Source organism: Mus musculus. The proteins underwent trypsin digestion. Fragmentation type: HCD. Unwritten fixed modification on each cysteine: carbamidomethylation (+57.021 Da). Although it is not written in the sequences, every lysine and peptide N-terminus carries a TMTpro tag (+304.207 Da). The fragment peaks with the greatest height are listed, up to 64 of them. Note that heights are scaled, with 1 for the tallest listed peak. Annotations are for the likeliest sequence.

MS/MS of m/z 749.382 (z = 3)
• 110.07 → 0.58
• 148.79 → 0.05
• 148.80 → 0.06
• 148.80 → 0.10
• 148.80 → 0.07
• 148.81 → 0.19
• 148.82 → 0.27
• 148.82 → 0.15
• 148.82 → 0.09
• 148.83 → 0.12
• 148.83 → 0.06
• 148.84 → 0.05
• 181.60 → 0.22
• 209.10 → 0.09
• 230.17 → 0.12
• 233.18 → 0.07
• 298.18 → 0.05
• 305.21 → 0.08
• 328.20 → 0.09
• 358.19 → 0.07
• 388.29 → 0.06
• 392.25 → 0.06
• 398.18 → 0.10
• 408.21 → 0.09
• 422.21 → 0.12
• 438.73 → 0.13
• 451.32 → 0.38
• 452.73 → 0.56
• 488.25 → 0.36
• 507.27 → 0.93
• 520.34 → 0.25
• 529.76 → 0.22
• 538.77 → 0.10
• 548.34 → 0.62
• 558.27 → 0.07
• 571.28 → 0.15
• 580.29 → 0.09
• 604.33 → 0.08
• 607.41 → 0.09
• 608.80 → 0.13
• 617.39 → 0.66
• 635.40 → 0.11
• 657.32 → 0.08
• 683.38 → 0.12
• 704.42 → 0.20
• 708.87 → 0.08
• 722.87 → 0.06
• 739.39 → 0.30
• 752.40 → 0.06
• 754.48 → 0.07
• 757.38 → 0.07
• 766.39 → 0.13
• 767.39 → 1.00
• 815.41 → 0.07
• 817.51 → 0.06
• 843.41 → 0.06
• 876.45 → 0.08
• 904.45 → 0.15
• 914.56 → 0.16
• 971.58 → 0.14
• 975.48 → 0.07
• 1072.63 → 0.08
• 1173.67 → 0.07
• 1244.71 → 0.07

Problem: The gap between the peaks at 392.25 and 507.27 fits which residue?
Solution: With a residue mass of 115.03, aspartate (D) matches the gap of 115.02.

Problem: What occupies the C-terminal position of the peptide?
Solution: Lysine, written K.

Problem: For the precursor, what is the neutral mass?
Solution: 2245.124 Da, the result of (m/z minus 1.00728) times 3.

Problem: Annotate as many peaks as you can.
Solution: {"y1 +K": 451.32, "y3++ +PS(ph)": 358.19, "b1 +S": 392.25, "b2 +D": 507.27, "b3 +P": 604.33, "b4 +Y": 767.39, "b5 +H": 904.45, "b5++": 452.73, "b6 +A": 975.48, "b6++": 488.25, "b7++ +T": 538.77, "b11++": 722.87, "b12++ +S": 766.39, "y2-H3PO4": 520.34, "y3-H3PO4": 617.39, "y4-H3PO4": 704.42, "y5-H3PO4": 817.51, "y6-H3PO4": 914.56, "y7-H3PO4": 971.58, "y8-H3PO4": 1072.63, "y9-H3PO4": 1173.67, "y10-H3PO4": 1244.71, "b7-H2O++": 529.76, "b8-H2O++": 580.29, "b9-H2O++": 608.80, "b10-H2O++": 657.32, "b12-H2O++": 757.38, "a4": 739.39, "a5": 876.45, "internal HA": 209.10, "internal PLS": 298.18, "internal PYH": 398.18, "immonium H": 110.07, "intact tag": 305.21}

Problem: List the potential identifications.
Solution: SDPYHATTGPLSPS(ph)K [0.95]

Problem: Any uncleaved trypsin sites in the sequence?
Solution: None present.

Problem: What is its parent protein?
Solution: Gap junction alpha-1 protein (Gja1, P23242), residues 244 to 258.

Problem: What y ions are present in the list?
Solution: y1 and y3.

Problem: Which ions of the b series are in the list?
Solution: b1, b2, b3, b4, b5, b6, b7, b11 and b12.